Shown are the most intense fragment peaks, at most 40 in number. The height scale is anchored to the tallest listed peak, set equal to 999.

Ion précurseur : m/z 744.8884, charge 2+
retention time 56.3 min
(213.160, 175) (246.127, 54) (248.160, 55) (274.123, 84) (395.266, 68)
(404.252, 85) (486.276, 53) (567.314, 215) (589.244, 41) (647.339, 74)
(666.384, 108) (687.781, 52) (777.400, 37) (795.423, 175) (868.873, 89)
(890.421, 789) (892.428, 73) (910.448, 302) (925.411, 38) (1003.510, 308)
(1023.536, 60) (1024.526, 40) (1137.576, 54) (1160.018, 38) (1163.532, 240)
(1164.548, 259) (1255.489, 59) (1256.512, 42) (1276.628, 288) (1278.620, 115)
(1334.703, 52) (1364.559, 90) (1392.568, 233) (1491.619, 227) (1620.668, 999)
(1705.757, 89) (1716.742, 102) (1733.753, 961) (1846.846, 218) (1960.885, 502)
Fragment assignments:
m/z 647.339: y5
m/z 890.421: y7 +GE(cam)
m/z 1003.510: y8 +I
m/z 1163.532: y9 +C(cam)
m/z 1276.628: y10 +L
m/z 213.160: b2 +VI
m/z 486.276: b4 +LC(cam)
First choice: VILC(cam)IGE(cam)TLEER
Confidence in the match: doubtful

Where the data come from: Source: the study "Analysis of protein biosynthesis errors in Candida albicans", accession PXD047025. In terms of species, the sample is from Candida albicans. Glass-bead lysis, then 12% SDS-PAGE with 8 gel fractions per lane and in-gel tryptic digestion. C18 nanoLC with a 92 min gradient on a Q Exactive, DDA top-10 HCD. Reinjections used exclusion lists of the most abundant peptides. The sample: strain: T0; genotype: wild type; material: cells; medium: YPD; time: exponential phase (OD 1.0-1.5). Enzyme used for proteolysis: trypsin. Spectra were acquired on Q Exactive.